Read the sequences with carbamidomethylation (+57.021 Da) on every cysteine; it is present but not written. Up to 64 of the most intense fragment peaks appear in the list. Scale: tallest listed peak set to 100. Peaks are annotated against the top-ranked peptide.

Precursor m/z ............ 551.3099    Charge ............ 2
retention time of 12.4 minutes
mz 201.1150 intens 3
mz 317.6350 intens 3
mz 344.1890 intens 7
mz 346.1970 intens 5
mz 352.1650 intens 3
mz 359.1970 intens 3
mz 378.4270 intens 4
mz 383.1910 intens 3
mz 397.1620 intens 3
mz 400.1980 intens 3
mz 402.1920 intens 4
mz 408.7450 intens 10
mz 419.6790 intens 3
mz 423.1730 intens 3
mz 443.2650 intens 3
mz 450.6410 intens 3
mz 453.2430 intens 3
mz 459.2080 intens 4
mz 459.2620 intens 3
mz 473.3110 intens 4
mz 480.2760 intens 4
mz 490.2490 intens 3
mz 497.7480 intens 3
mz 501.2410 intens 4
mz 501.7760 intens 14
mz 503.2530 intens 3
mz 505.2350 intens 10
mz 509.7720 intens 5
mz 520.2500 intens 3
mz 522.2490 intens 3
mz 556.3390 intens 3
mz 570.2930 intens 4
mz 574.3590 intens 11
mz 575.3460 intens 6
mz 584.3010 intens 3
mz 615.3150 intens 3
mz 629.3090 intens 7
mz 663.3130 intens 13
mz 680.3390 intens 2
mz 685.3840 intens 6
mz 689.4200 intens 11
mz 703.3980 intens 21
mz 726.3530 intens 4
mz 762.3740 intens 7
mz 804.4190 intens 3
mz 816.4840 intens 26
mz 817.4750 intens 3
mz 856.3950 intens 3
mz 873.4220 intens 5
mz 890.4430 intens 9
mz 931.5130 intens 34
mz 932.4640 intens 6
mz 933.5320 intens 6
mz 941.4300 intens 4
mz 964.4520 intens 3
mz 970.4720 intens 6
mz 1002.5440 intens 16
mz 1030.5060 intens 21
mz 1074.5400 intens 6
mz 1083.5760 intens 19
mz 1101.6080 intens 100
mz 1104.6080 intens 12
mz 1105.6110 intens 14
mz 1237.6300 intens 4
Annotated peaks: y4 473.31, y5 +T 574.36, y6 +E 703.40, y7 +L 816.48, y7^2 408.75, y8 +D 931.51, y9 +A 1002.54, y9^2 501.78, b6 629.31, y5-18 556.34, y6-18 685.38, p 1101.61, int DLET 459.21
Proposed peptide: VADLETKPTK
Confidence: 0.99
Modified residues: none
Formula: C48H84N12O17
Monoisotopic mass: 1100.6077 Da
Precursor error: -2.3 ppm
Bonds covered: 6 of 9
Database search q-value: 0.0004
Precursor neutral mass: 1100.605 Da
Order not fixed by the main ion series: K7-K10

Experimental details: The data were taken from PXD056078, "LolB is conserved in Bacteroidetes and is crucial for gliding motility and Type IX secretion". The sample is from Flavobacterium johnsoniae. The digest was prepared with trypsin. Tandem mass spectra were obtained on timsTOF Pro.